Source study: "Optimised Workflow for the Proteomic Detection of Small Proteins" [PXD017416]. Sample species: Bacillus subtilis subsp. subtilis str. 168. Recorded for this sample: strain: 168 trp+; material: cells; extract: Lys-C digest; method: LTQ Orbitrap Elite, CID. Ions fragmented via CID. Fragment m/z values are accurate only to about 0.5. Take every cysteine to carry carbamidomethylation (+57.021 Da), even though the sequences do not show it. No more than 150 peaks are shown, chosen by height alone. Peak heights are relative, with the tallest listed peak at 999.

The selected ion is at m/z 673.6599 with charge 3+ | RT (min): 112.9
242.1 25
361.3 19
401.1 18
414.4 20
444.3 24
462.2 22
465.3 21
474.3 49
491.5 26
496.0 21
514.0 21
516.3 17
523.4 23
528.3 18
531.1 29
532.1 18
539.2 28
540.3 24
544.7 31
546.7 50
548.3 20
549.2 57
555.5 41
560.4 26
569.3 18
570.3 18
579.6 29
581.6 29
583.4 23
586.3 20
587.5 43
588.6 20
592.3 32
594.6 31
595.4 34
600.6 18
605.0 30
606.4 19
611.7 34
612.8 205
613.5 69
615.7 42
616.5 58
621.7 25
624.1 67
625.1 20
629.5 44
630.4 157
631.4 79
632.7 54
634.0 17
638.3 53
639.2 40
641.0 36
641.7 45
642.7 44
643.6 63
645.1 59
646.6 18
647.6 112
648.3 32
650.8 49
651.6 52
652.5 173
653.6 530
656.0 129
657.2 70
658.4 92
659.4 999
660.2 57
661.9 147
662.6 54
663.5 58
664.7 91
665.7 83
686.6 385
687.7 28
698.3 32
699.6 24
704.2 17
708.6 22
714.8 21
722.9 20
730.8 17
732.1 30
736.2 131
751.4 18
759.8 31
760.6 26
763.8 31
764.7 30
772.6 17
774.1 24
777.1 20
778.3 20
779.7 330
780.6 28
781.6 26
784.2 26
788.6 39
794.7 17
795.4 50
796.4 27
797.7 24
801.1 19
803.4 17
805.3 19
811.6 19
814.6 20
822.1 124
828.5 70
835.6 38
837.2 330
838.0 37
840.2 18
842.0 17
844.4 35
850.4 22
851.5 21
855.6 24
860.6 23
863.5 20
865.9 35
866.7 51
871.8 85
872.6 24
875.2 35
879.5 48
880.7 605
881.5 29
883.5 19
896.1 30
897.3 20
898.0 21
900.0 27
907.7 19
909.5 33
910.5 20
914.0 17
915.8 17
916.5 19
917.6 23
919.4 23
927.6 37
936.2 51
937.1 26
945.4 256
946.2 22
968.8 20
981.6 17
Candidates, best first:
* (carb)-SESDSVFDQHGITVLVDK, probability 85%
* another sequence or form, probability 15%
Modifications: carbamylation on the N-terminus | Error: -0.7 ppm | Intensity explained: 31% | Bonds covered: 9 of 17 | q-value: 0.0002 | Source protein: Uncharacterized protein SufA (sufA, O32113) | Position in protein: 52-69 | Neutral mass: 2017.958 Da
Fragment ions: 880.7 y16²⁺; 686.6 y12²⁺; 779.7 y14²⁺; 837.2 y15²⁺; 945.4 y17²⁺; 612.8 y11²⁺; 630.4 y17³⁺ or b6-H2O; 736.2 y13²⁺; 664.7 b12-H2O²⁺ or b12-NH3²⁺; 871.8 y16-H2O²⁺ or y16-NH3²⁺; 549.2 b5; 474.3 y4; 844.4 y8; 648.3 b6; 462.2 b4